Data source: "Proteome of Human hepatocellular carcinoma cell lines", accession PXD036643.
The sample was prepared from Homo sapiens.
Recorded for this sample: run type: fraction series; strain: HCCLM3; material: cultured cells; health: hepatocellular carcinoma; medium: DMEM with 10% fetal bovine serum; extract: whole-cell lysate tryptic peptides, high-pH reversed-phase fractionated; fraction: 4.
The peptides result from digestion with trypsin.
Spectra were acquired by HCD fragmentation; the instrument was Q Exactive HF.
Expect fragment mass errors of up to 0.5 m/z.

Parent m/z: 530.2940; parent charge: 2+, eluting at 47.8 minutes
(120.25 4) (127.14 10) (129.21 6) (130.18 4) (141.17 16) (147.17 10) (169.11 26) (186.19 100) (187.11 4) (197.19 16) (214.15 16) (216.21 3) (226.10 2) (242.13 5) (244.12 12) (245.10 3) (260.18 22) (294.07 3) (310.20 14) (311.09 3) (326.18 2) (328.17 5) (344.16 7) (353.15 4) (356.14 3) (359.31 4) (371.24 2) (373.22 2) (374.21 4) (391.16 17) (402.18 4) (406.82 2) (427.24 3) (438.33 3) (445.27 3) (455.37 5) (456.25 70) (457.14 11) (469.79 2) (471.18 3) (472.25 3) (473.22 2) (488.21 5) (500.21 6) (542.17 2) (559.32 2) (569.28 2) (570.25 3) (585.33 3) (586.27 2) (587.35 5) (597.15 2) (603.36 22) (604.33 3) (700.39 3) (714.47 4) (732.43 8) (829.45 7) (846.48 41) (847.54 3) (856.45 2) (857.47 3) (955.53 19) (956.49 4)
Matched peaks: 147.17 = y1, 260.18 = y2, 359.31 = y3, 456.25 = y4, 603.36 = y5, 732.43 = y6, 846.48 = y7, 214.15 = b2, 328.17 = b3, 438.33 = y4-H2O, 585.33 = y5-H2O, 714.47 = y6-H2O, 829.45 = y7-NH3, 197.19 = b2-NH3, 310.20 = b3-H2O, 186.19 = a2, 847.54 = y7 isotope
ID: NVNEFPVLK - very strong, 99%
PTMs: none; Mass error: -2.4 ppm; Share of listed intensity explained: 59%; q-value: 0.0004; Protein: Exportin-2 (CSE1L, P55060); Measured neutral mass: 1058.573 Da; Peptide ends: one end was not made by the enzyme